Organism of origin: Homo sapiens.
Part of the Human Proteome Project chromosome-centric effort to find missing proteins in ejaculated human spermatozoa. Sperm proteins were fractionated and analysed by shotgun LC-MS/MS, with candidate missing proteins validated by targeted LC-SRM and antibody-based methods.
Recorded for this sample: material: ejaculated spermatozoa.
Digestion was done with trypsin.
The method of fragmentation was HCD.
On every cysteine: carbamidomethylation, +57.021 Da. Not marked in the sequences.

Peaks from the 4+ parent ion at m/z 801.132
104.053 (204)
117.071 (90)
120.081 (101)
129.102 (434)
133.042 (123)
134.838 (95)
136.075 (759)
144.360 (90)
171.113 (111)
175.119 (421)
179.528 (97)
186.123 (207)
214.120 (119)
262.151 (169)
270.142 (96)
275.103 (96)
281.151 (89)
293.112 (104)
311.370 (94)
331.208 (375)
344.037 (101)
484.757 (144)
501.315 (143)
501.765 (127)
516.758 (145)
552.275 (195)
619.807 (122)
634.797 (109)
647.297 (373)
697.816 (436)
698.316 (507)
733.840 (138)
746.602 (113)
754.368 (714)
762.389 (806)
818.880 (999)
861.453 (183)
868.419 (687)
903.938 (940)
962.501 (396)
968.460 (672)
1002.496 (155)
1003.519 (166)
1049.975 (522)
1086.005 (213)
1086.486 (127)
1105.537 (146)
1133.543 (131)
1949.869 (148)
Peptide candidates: {"TPASKIASEM(ox)AYEAVELTAAEMRGTGEESR": "good"}
PTMs: oxidation on M10
Explained intensity: 61%
Backbone bonds with an ion: 12 of 29
Source protein: A-kinase anchor protein 4 (AKAP4, Q5JQC9)
Species: Homo sapiens
Fragment ions: 104.053 = imm. M; 136.075 = imm. Y; 171.113 = a2; 175.119 = y1; 262.151 = y2; 270.142 = b3; 275.103 = int YE-H2O; 293.112 = int YE; 516.758 = b10²⁺; 552.275 = b11²⁺; 647.297 = y12²⁺; 697.816 = y13²⁺; 698.316 = b13²⁺; 733.840 = b14²⁺; 754.368 = y14²⁺; 818.880 = y15²⁺; 868.419 = y16²⁺; 903.938 = y17²⁺; 968.460 = y18²⁺; 1049.975 = y19²⁺